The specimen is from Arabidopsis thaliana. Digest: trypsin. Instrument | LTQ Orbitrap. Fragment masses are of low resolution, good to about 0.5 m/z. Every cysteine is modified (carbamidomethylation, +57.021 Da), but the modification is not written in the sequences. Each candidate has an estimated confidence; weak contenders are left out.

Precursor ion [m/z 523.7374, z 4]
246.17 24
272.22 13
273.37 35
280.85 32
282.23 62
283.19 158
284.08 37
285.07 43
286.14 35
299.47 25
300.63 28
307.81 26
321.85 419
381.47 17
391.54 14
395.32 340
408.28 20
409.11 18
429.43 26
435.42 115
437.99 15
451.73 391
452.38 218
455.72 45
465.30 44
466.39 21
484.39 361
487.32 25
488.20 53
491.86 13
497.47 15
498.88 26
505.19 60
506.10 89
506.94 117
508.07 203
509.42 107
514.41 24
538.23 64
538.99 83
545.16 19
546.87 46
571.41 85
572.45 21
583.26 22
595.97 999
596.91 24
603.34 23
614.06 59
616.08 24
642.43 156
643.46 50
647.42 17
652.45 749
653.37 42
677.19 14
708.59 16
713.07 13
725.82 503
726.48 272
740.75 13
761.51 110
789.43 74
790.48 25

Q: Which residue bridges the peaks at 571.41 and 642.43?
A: Gap 71.02: alanine (A), residue mass 71.04.

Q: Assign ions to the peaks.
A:
y2 +AR: 246.17
y9^2: 595.97
y10^2 +L: 652.45
y10^3: 435.42
y11^2 +F: 725.82
y11^3: 484.39
y12^3 +A: 508.07
b5: 571.41
b6 +A: 642.43
b6^2: 321.85
b7 +F: 789.43
b7^2: 395.32
b8^2 +L: 451.73
b9^2 +D: 509.42
y9-H3PO4^2: 546.87
y10-H3PO4^2: 603.34
y12^2 or a7: 761.51
b5 iso1: 572.45
b6 iso1: 643.46
b7 iso1: 790.48

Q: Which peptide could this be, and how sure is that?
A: RPPGYAFLDFEDS[Phospho]RDAR
P(correct): 0.99

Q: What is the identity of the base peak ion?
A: m/z 595.97 is assigned as y9^2, that is, the last 9 residues (DFEDSRDAR), charge 2+.

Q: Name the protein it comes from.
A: Serine/arginine-rich splicing factor RSZ22A (RSZ22A, Q9SJA6), residues 36 to 52; the same sequence is also encoded elsewhere (other genes: 3).